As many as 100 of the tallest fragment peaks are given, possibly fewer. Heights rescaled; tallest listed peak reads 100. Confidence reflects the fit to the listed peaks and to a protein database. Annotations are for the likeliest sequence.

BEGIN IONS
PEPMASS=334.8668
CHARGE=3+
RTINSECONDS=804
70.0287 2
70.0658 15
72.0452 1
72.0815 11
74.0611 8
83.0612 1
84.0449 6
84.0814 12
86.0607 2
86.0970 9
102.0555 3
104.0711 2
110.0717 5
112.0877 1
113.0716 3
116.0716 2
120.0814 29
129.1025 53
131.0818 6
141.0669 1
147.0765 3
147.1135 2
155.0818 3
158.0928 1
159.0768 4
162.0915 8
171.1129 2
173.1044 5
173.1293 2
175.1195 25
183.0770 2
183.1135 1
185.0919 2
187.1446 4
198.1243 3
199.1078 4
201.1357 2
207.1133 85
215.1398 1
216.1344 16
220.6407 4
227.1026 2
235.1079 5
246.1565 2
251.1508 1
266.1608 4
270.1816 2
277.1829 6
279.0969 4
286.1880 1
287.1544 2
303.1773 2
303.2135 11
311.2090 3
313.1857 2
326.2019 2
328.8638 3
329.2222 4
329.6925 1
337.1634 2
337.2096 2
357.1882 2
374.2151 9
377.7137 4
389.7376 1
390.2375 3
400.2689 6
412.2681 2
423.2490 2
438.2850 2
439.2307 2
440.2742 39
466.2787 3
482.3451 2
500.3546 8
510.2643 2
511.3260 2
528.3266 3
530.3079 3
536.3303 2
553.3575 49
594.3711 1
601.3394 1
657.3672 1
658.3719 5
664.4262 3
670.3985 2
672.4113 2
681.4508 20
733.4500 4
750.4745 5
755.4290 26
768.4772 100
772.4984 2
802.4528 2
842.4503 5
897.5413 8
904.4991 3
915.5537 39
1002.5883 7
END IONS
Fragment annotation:
175.1195: y1
303.2135: y2
440.2742: y3
220.6407: y3^2
553.3575: y4
277.1829: y4^2
681.4508: y5
768.4772: y6
915.5537: y7
235.1079: b2
158.0928: y1-17
286.1880: y2-17
423.2490: y3-17
536.3303: y4-17
664.4262: y5-17
750.4745: y6-18
897.5413: y7-18
207.1133: a2
328.8638: precursor-18^3
1002.5883: precursor
198.1243: internal SK-18
216.1344: internal SK
251.1508: internal IH
266.1608: internal HK
466.2787: internal SKIH
84.0814: imm. K-17
86.0970: imm. L/I
110.0717: imm. H
112.0877: imm. R-17
120.0814: imm. F
What it could be:
1. SFSKIHKR 99%
Precursor mass error: +1.5 ppm
Backbone bonds with an ion: 7 of 7
Protein match: Zinc finger protein 644 (ZNF644, Q9H582)
Species: Homo sapiens

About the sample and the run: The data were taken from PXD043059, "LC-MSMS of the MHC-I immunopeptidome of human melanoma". Taxon: Homo sapiens. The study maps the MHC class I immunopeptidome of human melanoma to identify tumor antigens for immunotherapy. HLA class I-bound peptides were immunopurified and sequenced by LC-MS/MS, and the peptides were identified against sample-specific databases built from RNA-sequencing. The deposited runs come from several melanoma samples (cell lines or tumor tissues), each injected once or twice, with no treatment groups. Experimental condition: extract: MHC class I immunoprecipitated peptides. The spectra come from peptides that were not subjected to protease digestion. The instrument was orbitrap.